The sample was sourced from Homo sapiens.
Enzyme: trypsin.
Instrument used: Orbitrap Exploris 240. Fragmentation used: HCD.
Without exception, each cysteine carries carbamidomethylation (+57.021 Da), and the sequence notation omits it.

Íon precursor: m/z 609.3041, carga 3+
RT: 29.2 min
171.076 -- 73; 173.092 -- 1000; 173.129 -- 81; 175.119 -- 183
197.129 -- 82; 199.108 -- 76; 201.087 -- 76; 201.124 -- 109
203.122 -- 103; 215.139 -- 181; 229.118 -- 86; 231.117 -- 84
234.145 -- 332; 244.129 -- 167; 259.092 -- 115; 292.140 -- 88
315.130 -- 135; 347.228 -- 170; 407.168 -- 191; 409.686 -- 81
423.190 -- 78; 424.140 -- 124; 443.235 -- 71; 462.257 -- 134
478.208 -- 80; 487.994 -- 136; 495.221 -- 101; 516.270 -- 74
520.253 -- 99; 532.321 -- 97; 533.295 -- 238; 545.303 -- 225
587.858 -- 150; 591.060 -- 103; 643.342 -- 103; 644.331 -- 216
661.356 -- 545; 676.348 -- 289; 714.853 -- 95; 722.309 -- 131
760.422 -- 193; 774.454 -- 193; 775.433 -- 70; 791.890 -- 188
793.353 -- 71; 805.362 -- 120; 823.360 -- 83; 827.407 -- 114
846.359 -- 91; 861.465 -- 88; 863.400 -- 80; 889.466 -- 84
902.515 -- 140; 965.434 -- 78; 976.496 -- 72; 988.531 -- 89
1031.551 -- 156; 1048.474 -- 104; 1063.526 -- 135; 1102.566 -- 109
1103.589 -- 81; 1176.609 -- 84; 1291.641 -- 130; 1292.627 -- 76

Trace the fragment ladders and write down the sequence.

Since the precursor at m/z 609.3041 has charge 3+, its neutral mass is 1824.890 Da.

Beginning at water plus a proton (19.018), read the y ions from the C-terminus:
y2 234.145: +215.127 = a mass that would fit K + S
y3 347.228: +113.083 = L/I
y4 462.257: +115.029 = D
y5 533.295: +71.038 = A
y6 661.356: +128.061 = Q
y7 760.422: +99.066 = V
y8 861.465: +101.043 = T
y9 976.496: +115.031 = D
y10 1063.526: +87.030 = S
y11 1176.609: +113.083 = L/I
y12 1291.641: +115.032 = D
Whole peptide (MH+) minus the last y ion: 534.26 = a gap, left open

Series: b; read from: N-terminus; start: a proton (1.007):
b2 173.092: +172.085 = a mass that would fit A + T
b3 244.129: +71.037 = A
b 965.434: +721.305 = a gap, left open

From b 244.129, y 1291.641 and the neutral mass: 291.14 = a mass that would fit Q + Y

Combined: [172.085]A[291.14]DLSDTVQADL[215.127]. These steps give only the mass of each gap. L is written for L/I.

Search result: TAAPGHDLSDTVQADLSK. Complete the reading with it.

The gap of 172.085 is TA, calculated 172.085.
The gap of 291.14 is PGH, calculated 291.133.
The gap of 215.127 is SK, calculated 215.127.
Its calculated mass is 1824.885 Da, and the precursor gives 1824.890.

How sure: 99%
Peak identities:
b(2)	173.092
internal LS-CO	173.129
internal LS	201.124
internal DL	229.118
y(2)	234.145
b(3)	244.129
internal PGH	292.140
internal QAD	315.130
y(3)	347.228
internal PGHD	407.168
y(4)	462.257
y(5)-NH3	516.270
internal PGHDL	520.253
y(5)	533.295
y(6)-H2O	643.342
y(6)-NH3	644.331
y(6)	661.356
y(13)²⁺	714.853
y(7)	760.422
y(15)²⁺	791.890
y(16)²⁺	827.407
y(8)	861.465
b(10)	965.434
y(9)	976.496
b(11)-H2O	1048.474
y(10)	1063.526
y(11)	1176.609
y(12)	1291.641